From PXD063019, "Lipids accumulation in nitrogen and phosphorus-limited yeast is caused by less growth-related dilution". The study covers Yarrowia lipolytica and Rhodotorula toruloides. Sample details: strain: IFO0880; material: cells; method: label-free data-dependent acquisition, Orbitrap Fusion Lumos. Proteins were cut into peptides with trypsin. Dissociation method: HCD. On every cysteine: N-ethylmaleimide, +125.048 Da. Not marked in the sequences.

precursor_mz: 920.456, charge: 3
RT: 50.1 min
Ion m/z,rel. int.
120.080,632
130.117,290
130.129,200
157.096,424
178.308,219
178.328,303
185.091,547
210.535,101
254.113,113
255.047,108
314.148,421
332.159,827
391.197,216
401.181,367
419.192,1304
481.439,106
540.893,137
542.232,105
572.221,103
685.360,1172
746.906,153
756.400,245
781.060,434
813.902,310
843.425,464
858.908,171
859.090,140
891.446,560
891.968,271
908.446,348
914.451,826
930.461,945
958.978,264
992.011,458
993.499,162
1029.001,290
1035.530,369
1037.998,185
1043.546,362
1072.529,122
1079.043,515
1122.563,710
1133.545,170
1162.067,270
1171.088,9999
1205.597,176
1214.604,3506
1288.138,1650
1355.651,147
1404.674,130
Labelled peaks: y7 at 685.360, y8 at 756.400, y9 at 843.425, y10 at 930.461, y11 at 1043.546, y17++ at 813.902, y18++ at 891.968, y20++ at 992.011, y21++ at 1035.530, y22++ at 1079.043, y23++ at 1122.563, y24++ at 1171.088, y25++ at 1214.604, y26++ at 1288.138, y26+++ at 859.090, y27+++ at 891.446, b2 at 185.091, b3 at 332.159, b4 at 419.192, b11 at 1133.545, b14 at 1404.674, b17++ at 858.908, b19++ at 958.978, b21++ at 1037.998, y24-H2O++ at 1162.067, y25-H2O++ at 1205.597, b3-H2O at 314.148, b4-H2O at 401.181, b21-H2O++ at 1029.001, a2 at 157.096, a4 at 391.197, parent-H2O+++ at 914.451, immonium F at 120.080
Sequence: SPFSPSSSSLRPSSPSQLSSAPSSAAPR, 0.99
Elemental formula: C116H187N35O43 | Monoisotopic mass: 2758.3522 Da | Matched intensity: 90% | Bonds covered: 16 of 27 | Neutral mass: 2758.346 Da | Order taken from the database: S9-L10, P12-S14, P15-Q17, P22-R28